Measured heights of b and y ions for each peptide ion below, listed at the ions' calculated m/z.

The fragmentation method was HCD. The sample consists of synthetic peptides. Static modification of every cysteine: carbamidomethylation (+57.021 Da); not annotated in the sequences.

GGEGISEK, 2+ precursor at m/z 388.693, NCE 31
115.0502|37 [b2];147.1128|59 [y1];238.6394|2 [y4²⁺];244.0928|8 [b3];276.1554|19 [y2];301.1143|5 [b4]
363.1874|100 [y3];476.2715|15 [y4];533.2930|97 [y5];662.3356|20 [y6];719.3570|2 [y7]

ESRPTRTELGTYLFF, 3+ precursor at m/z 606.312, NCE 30
166.0863|36 [y1];313.1547|21 [y2];373.1830|1 [b3];614.8177|8 [b11²⁺];674.3508|4 [y11²⁺];696.3493|52 [b12²⁺]
752.8914|100 [b13²⁺];826.4255|48 [b14²⁺]

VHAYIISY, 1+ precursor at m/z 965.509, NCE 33
237.1346|64 [b2];269.1132|3 [y2];308.1717|100 [b3];382.1973|2 [y3];471.2350|70 [b4];584.3191|47 [b5]
697.4032|12 [b6];784.4352|2 [b7];866.4407|2 [y7]

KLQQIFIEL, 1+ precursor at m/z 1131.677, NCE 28
498.3035|18 [b4];611.3875|79 [b5];758.4559|80 [b6];871.5400|100 [b7];1000.5826|69 [b8]